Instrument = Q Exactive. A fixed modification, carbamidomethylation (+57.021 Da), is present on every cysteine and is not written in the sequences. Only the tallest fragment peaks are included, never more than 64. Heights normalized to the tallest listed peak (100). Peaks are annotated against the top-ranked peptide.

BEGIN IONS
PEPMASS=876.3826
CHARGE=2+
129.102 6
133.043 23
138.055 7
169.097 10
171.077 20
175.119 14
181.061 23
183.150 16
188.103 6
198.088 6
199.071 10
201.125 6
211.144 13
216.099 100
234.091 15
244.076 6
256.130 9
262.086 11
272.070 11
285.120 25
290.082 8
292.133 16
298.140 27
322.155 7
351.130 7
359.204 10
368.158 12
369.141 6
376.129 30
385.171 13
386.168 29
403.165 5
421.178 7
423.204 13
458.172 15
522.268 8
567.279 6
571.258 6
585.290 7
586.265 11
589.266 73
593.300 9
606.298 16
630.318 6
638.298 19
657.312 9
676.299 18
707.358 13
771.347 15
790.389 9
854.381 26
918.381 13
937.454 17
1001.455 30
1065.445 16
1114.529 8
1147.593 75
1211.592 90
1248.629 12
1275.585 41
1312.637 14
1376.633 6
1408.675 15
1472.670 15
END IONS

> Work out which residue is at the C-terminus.
Arginine (R).

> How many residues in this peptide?
14 residues long.

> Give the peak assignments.
y1 +R: 175.119
y2 +M[Oxidation]: 322.155
y3 +T: 423.204
y4 +Y: 586.265
y6 +NA: 771.347
y7 +M[Oxidation]: 918.381
y8 +F: 1065.445
y10 +PL: 1275.585
y10^2+: 638.298
y11 +T: 1376.633
b2 +SQ: 216.099
b3 +C: 376.129
y3-CH4SO: 359.204
y4-CH4SO: 522.268
y5-CH4SO: 593.300
y6-CH4SO: 707.358
y7-CH4SO: 854.381
y8-CH4SO: 1001.455
y9-CH4SO: 1114.529
y10-CH4SO: 1211.592
y10-CH4SO^2+: 606.298
y11-CH4SO: 1312.637
y12-CH4SO: 1472.670
b2-H2O: 198.088
b2-NH3: 199.071
a2: 188.103
C(cam) immonium: 133.043

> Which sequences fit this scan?
SQCTPLFM[Oxidation]NAYTM[Oxidation]R
Match probability: 99%
Lower-ranked matches: none found

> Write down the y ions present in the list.
y1, y2, y3, y4, y6, y7, y8, y10 and y11.

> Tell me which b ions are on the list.
b2 and b3.